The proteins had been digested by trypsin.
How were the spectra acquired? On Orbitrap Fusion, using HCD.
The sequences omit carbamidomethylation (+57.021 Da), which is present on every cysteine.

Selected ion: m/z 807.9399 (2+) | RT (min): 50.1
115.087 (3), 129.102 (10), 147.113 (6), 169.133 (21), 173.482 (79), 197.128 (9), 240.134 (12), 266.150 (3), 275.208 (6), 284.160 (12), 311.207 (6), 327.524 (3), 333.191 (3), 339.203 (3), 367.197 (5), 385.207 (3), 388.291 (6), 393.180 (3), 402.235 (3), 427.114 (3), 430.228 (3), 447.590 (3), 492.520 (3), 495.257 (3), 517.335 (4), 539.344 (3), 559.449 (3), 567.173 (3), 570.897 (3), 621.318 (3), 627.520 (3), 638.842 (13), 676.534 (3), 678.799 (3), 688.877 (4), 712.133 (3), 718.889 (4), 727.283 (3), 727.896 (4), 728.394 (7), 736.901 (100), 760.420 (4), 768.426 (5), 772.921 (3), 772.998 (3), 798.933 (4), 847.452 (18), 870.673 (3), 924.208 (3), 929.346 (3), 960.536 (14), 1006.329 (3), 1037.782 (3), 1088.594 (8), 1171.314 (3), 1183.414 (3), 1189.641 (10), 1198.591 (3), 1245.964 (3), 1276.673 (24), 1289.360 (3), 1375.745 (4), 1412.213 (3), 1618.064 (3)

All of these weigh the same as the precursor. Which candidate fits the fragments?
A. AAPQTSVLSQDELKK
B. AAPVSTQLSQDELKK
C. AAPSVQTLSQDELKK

Answer: B (AAPVSTQLSQDELKK).

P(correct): 99%
What each peak is: 736.901 (y13^2), 1276.673 (y11), 169.133 (internal PV-28), 847.452 (y7), 960.536 (y8), 638.842 (y11^2), 284.160 (internal PVS), 240.134 (b3), 1189.641 (y10), 129.102 (y1-18), 197.128 (internal PV), 1088.594 (y9), 728.394 (y13-17^2), 275.208 (y2), 388.291 (y3), 147.113 (y1), 311.207 (a4), 768.426 (b8), 798.933 (parent-18^2), 1375.745 (y12), 517.335 (y4), 727.896 (y13-18^2), 760.420 (y6), 266.150 (internal PVS-18), 430.228 (internal STQL), 115.087 (a2), 339.203 (b4), 385.207 (internal PVST)